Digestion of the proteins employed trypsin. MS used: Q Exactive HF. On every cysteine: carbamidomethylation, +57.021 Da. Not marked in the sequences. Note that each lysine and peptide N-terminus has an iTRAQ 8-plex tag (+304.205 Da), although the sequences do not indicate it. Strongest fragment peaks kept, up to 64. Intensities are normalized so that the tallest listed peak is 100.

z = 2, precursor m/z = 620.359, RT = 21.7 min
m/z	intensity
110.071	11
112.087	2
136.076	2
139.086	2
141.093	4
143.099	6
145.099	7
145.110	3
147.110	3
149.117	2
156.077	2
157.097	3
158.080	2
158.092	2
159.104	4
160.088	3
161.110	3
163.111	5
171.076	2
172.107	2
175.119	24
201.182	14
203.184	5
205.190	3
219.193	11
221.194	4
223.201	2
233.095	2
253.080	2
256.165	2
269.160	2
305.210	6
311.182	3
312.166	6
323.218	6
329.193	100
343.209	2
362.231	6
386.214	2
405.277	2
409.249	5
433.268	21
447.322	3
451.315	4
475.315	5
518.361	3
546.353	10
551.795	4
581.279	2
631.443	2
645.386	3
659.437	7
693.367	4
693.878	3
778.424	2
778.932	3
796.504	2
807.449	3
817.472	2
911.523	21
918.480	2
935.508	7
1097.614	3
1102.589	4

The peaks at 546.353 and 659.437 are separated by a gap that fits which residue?
The peaks are 113.084 apart, matching leucine or isoleucine (L/I) with residue mass 113.084.

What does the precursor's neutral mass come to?
It comes to 1238.703 Da, via (m/z − 1.00728) × 2.

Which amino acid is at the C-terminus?
Arginine, written R.

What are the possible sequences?
QIIHDPGR (confidence 0.90)

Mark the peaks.
y3+: 329.193
y1+: 175.119
b5+: 911.523
b1+: 433.268
Imm-H: 110.071
b2+: 546.353
b3+: 659.437
y3-NH3+: 312.166
tag ion: 305.210
y7+: 807.449
a2+: 518.361
y3-H2O+: 311.182
y5+: 581.279
a1+: 405.277
b4+: 796.504
Imm-R-NH3: 112.087
y1-NH3+: 158.092
a3+: 631.443